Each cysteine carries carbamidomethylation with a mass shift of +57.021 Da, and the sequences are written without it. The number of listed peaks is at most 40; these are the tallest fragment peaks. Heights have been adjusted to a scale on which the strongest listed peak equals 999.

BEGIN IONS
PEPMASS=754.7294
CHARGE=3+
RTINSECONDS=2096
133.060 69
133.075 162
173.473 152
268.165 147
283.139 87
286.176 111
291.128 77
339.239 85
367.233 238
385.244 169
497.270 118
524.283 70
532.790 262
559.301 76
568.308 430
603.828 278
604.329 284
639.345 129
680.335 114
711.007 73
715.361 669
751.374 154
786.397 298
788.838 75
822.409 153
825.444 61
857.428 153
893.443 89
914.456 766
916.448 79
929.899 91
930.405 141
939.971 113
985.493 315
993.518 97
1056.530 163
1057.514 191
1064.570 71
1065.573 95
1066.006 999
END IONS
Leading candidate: LATVPSGGAAPAAAAAAGAAPAAEEAK
Probability: 90%
Modifications: none | Molecular formula: C97H160N28O34 | Theoretical neutral mass: 2261.1652 Da | Error: +0.5 ppm | Matched intensity: 41% | Precursor neutral mass: 2261.166 Da | Stretches of unproven order: L1-T3, P5-A10, P11-A13, P21-K27
Peaks accounted for: y7 = 715.361 | y8 = 786.397 | y9 = 857.428 | y10 = 914.456 | y11 = 985.493 | y12 = 1056.530 | b3 = 286.176 | b4 = 385.244 | b10 = 825.444 | b13 = 1064.570 | b3-H2O = 268.165 | b4-H2O = 367.233 | b13 isotope = 1065.573

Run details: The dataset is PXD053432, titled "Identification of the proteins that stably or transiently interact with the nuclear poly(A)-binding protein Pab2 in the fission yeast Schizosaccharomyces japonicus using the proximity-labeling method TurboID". This one is from Schizosaccharomyces japonicus. The study asks which proteins stably or transiently associate with the nuclear poly(A)-binding protein Pab2 in fission yeast Schizosaccharomyces japonicus, as part of work on Pab2's role in centromeric heterochromatin. Biotinylated proteins from a strain expressing Pab2-TurboID were compared with those from the untagged parental strain. The sample: material: vegetative cells; genotype: Pab2-TurboID fusion; treatment: bait: Pab2-TurboID proximity labeling; extract: streptavidin enrichment of biotinylated proteins. Digestion of the proteins employed trypsin. Mass spectrometer: Orbitrap Fusion. Fragmentation method: HCD.